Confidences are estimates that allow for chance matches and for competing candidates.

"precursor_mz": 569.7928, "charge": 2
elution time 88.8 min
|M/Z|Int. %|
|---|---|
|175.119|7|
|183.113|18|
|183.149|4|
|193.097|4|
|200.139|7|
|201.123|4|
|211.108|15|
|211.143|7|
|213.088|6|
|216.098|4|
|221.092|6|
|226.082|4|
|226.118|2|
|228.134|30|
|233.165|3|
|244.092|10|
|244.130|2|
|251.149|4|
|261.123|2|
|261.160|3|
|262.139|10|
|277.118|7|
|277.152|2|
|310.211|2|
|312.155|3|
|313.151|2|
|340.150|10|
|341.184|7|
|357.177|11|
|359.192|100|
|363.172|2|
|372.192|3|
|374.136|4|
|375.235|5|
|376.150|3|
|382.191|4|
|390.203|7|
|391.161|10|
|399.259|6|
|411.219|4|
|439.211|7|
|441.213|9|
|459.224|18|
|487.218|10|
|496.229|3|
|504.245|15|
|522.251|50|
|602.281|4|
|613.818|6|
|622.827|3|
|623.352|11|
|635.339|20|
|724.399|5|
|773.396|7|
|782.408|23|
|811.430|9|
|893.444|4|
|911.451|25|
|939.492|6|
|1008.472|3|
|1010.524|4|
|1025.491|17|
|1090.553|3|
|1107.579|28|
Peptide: LNEFIYPDK
Probability correct: 99%
Calculated monoisotopic mass: 1137.5706 Da
Precursor error: +0.4 ppm
Share of listed intensity explained: 67%
Backbone bonds with an ion: 7 of 8
Order not fixed by the main ion series: D8-K9
Annotation: 262.139 (y2); 359.192 (y3); 522.251 (y4); 635.339 (y5); 782.408 (y6); 911.451 (y7); 1025.491 (y8); 228.134 (b2); 357.177 (b3); 504.245 (b4); 244.130 (y2-H2O); 341.184 (y3-H2O); 893.444 (y7-H2O); 1008.472 (y8-NH3); 211.108 (b2-NH3); 340.150 (b3-NH3); 487.218 (b4-NH3); 200.139 (a2); 213.088 (internal PD); 216.098 (internal NE-CO); 226.082 (internal NE-H2O); 233.165 (internal FI-CO); 244.092 (internal NE); 261.123 (internal YP); 261.160 (internal FI); 277.118 (internal EF); 277.152 (internal IY); 372.192 (internal EFI-H2O); 376.150 (internal YPD); 390.203 (internal EFI); 391.161 (internal NEF)

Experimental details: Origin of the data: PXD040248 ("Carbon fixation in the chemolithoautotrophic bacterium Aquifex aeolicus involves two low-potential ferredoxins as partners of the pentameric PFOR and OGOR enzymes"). Origin (species): Aquifex aeolicus. The sample: strain: VF5; material: cells; medium: SME mineral medium with thiosulfate under H2/CO2; time: late exponential phase; extract: total protein extract (5% SDS), S-Trap digestion. Digest: trypsin. Which instrument and fragmentation? Q Exactive and HCD.